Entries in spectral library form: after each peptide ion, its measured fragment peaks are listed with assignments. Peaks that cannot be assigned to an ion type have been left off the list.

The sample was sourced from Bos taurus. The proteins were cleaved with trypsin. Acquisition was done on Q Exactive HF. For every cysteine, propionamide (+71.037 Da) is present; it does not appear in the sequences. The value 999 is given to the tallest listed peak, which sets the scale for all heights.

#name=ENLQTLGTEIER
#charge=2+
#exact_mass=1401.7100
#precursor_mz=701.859
mz           rel_int      Annotation
--------------------------------------
101.071      239          Imm-Q
102.055      229          a1
112.086      169          Imm-R-17
175.119      552          y1
226.082      269          b2-18
244.093      567          b2
304.160      234          y2
339.167      267          b3-18
357.173      309          b3
417.246      211          y3
704.355      999          y6
817.444      835          y7
918.486      904          y8
1046.546     774          y9
//
Estimated probability: 99%

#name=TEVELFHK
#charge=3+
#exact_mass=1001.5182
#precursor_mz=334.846
mz           rel_int      Annotation
--------------------------------------
72.081       425          Imm-V
74.060       489          y1^2+
84.045       412          Imm-E-18
84.081       378          Imm-K-17
86.097       999          Imm-L/I
102.055      186          Imm-E
110.071      456          Imm-H
120.081      526          Imm-F
129.102      203          y1-18
130.086      168          y1-17
147.113      190          y1
201.123      312          int(EV-28)
203.103      217          a2
211.107      82           int(EV-18)
229.118      103          int(EV)
231.097      170          b2
266.161      122          y2-18
284.172      172          y2
285.134      158          int(FH)
328.179      105          y5-18^2+
431.241      87           y3
442.237      102          y7-18^2+
544.320      158          y4
673.366      164          y5
//
Estimated probability: 99%

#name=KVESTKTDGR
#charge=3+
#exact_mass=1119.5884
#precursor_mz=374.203
mz           rel_int      Annotation
--------------------------------------
84.045       128          Imm-E-18
84.081       999          Imm-K-17
102.055      50           Imm-E
112.087      46           Imm-R-17
158.092      30           y1-17
175.119      130          y1
211.144      44           b2-17
224.611      40           y4^2+
232.140      453          y2
280.146      32           y5-17^2+
288.659      33           y5^2+
340.186      41           b3-17
347.167      180          y3
368.530      237          precursor-17^3+
382.699      88           y7^2+
430.208      30           y4-18
438.213      166          y8-18^2+
447.219      111          y8^2+
448.214      353          y4
487.746      57           y9-18^2+
496.754      182          y9^2+
576.312      58           y5
677.359      32           y6
764.385      71           y7
//
Estimated probability: 99%

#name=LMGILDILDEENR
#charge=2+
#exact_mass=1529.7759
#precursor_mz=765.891
mz           rel_int      Annotation
--------------------------------------
175.119      485          y1
217.136      665          a2
245.131      630          b2
284.197      235          int(GIL)
289.162      273          y2
302.153      999          b3
387.242      517          a4
415.236      302          b4
547.246      472          y4
643.345      170          b6
662.267      280          y5
775.351      595          y6
888.439      403          y7
1003.465     693          y8
1116.544     929          y9
1286.656     473          y11
//
Estimated probability: 90%

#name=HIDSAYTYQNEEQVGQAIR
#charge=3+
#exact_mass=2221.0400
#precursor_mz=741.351
mz           rel_int      Annotation
--------------------------------------
175.120      588          y1
359.240      253          y3
544.321      999          y5
643.393      435          y6
687.307      291          b6
771.451      360          y7
788.354      248          b7
882.463      254          y8-18
900.490      297          y8
1079.462     300          b9
1143.571     311          y10
//
Estimated probability: 99%